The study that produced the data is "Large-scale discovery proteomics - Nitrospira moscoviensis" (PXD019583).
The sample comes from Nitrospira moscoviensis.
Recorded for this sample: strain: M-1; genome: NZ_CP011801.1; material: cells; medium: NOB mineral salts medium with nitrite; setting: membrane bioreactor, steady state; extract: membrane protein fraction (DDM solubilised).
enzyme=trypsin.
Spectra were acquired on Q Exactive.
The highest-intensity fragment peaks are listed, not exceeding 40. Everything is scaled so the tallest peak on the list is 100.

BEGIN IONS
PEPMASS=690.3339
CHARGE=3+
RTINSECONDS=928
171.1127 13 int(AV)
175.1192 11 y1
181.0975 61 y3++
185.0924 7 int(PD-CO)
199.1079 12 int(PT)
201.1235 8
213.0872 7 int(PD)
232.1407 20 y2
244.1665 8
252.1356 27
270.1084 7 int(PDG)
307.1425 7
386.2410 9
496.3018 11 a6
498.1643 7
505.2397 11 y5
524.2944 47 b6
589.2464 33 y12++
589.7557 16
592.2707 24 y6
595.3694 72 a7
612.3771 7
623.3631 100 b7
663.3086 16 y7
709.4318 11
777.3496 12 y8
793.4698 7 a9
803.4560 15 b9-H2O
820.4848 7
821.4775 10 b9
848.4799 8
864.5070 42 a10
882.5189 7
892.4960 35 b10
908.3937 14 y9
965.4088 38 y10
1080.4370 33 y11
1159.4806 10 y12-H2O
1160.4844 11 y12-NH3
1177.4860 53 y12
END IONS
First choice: RAAPGAVPTAPDGMNASGSEGR
How sure: near certain
Formula: C83H137N29O31S
Calculated monoisotopic mass: 2067.9756 Da
Mass error: +2.1 ppm
Share of listed intensity explained: 86%
Backbone bonds with an ion: 14 of 21
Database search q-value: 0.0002
Protein: Peptidoglycan-associated protein (pal, A0A0K2GHI3)
Protein positions: 45-66
Residues whose order the peaks leave open: R1-A6, P8-T9, G18-S19